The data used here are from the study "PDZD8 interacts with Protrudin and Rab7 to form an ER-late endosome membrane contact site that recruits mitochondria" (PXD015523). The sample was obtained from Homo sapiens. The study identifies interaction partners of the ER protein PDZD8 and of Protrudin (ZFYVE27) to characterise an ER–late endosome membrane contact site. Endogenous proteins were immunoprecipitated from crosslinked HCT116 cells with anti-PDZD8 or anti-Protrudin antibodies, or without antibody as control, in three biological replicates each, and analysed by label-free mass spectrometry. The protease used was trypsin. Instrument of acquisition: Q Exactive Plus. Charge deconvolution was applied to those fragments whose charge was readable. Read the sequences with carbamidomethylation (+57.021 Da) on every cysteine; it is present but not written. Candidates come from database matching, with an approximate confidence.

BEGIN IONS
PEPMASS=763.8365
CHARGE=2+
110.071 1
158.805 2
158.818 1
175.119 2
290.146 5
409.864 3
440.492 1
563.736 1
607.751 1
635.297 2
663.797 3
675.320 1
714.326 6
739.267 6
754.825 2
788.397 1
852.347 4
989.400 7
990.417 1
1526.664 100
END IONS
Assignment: AEISHHISSCDDR (confident)
Modifications: only the fixed ones
Error: +0.3 ppm
Share of listed intensity explained: 89%
Bond coverage: 7 of 12
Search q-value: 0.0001
From protein: Gametocyte-specific factor 1 (GTSF1, Q8WW33)
Location: 62-74
Peak assignments: 110.07 is Imm-H | 175.12 is y(1) | 290.15 is y(2) | 563.74 is y(9)^2 | 663.80 is y(11)^2 | 675.32 is b(6) | 739.27 is y(6) | 754.83 is precursor-18^2 | 788.40 is b(7) | 852.35 is y(7) | 989.40 is y(8) | 1526.66 is precursor